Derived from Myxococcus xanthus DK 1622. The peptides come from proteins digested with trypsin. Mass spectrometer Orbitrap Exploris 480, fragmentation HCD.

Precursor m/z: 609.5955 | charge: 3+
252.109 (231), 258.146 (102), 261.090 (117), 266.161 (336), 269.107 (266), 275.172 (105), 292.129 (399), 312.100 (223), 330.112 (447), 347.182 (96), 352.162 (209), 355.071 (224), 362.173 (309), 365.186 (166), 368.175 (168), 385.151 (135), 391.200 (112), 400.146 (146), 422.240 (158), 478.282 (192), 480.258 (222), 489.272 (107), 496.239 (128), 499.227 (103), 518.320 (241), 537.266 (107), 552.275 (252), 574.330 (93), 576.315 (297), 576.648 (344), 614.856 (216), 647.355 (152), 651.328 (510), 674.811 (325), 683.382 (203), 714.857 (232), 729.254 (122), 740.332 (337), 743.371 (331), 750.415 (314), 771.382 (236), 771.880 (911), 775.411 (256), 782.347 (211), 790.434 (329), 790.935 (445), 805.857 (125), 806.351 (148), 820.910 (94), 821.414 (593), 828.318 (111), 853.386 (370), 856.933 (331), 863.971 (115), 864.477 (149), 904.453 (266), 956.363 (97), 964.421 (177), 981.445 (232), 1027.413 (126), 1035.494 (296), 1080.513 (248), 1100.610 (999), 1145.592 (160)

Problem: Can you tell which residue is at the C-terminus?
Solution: Lysine, i.e. K.

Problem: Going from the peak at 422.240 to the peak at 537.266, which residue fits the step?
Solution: A gap of 115.026 fits aspartate (D), residue mass 115.027.

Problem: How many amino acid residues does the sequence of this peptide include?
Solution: 15 residues.

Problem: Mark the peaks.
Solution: {"275.172": "y2", "422.240": "y3", "537.266": "y4", "782.347": "y6", "853.386": "y7", "981.445": "y8", "1080.513": "y9", "674.811": "y11++", "740.332": "y12++", "805.857": "y13++", "258.146": "y2-NH3", "964.421": "y8-NH3", "330.112": "b3-H2O", "729.254": "b6-H2O", "828.318": "b7-H2O", "1027.413": "b9-H2O", "368.175": "int MHV", "400.146": "int MMH"}

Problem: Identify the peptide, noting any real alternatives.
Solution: ESMMMHVQAMNDFQK
Certainty: very high, 99%
Further peaks fit a co-eluting peptide: VFDVHKPGPVVVETFR, charge 3, m/z 609.34; its peaks: b3 362.173, y4 552.275, y6 750.415, y10 1100.610